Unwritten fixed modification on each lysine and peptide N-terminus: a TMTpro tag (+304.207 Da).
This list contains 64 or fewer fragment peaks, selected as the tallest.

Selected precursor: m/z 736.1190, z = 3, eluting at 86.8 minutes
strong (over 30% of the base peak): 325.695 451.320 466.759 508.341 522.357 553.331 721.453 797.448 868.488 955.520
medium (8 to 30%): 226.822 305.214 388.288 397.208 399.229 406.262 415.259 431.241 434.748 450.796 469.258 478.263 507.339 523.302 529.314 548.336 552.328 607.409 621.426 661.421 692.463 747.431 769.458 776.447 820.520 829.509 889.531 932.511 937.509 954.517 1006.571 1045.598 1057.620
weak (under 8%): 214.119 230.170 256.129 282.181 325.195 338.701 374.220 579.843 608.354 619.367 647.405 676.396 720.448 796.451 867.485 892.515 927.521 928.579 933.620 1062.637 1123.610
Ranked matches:
1. SNLGANAILGVSLAVAK | 99%
Modified residues: only the fixed ones; Formula: C86[13C]14H174N22[15N]4O28; Calculated mass: 2205.3342 Da; Precursor error: +0.4 ppm; Matched intensity: 17%; From protein: Enolase (eno, Q6MPQ2); Position in protein: 104-120; Species: Bdellovibrio bacteriovorus; Residues the ladder does not order: S1-G4, N6-A7, L9-L13
Peak assignments: y1 +K = 451.320; y2 +A = 522.357; y3 +V = 621.426; y4 +A = 692.463; b4 = 676.396; b5 +A = 747.431; b7 +NA = 932.511; b8 +I = 1045.598; y12-H2O^2 = 721.453; tag ion = 305.214
Looks chimeric with: TFPFASPALDKVEIVNVGK (4+, m/z 736.94): y2 = 508.341; b2 = 553.331; y3 = 607.409; b4 = 797.448; y5 = 820.520; b5 = 868.488; b6 = 955.520; b8 = 1123.610

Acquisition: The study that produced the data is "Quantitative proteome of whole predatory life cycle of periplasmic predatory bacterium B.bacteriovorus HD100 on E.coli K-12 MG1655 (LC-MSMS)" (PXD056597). Origin (species): Bdellovibrio bacteriovorus HD100. Digestion of the proteins employed trypsin. Mass spectrometer: Orbitrap Fusion Lumos.